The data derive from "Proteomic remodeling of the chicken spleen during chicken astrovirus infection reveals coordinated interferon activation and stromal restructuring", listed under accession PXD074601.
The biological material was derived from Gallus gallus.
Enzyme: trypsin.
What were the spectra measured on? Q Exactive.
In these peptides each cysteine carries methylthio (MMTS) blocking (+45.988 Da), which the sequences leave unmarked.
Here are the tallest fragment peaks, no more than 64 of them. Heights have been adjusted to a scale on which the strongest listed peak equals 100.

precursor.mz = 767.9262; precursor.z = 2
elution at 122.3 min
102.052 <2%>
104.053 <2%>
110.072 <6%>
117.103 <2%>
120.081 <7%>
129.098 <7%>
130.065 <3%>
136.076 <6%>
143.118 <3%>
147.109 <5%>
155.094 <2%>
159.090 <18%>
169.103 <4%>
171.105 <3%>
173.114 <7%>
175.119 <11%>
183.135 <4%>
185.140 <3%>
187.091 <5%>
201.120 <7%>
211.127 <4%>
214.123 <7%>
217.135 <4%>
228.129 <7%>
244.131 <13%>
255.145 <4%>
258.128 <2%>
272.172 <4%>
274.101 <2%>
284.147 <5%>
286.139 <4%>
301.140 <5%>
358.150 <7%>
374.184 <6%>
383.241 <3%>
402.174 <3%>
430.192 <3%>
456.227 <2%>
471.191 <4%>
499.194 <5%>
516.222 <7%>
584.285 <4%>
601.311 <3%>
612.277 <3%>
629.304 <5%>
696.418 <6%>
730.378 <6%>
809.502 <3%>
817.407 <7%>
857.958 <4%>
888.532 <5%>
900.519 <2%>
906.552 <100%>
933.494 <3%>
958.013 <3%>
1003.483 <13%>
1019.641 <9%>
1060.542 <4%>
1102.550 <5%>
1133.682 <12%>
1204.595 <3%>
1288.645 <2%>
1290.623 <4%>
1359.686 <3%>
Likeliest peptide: SAGWNIPIGTLLHR
Posterior probability: 0.45
Alternative assignments: SAGWNIPIGTLIHR, 0.45
Peak identities (top candidate):
y(8): 906.55
imm W: 159.09
y(10): 1133.68
y(1): 175.12
y(9): 1019.64
b(5): 516.22
int(GWN): 358.15
y(6): 696.42
a(4): 374.18
imm H: 110.07
y(8)-H2O: 888.53
b(6): 629.30
b(5)-NH3: 499.19
b(6)-NH3: 612.28
y(7): 809.50
a(6): 601.31
b(4): 402.17